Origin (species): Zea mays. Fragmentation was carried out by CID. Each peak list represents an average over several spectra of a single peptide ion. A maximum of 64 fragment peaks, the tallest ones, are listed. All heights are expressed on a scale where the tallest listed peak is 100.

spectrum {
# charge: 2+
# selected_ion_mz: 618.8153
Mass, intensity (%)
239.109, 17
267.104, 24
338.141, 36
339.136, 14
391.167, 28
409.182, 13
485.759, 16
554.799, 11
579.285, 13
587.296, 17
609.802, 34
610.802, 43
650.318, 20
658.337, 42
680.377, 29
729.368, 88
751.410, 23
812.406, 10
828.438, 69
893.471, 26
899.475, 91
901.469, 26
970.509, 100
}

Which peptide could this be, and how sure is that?
EHAAVAAHQFR (firm, 99%)

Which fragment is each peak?
239.109 -> a2+; 267.104 -> b2+; 338.141 -> b3+; 391.167 -> b4-H2O+; 409.182 -> b4+; 485.759 -> y9++; 579.285 -> b6+; 587.296 -> y4+; 609.802 -> prec-H2O++; 650.318 -> b7+; 658.337 -> y5+; 729.368 -> y6+; 828.438 -> y7+; 899.475 -> y8+; 970.509 -> y9+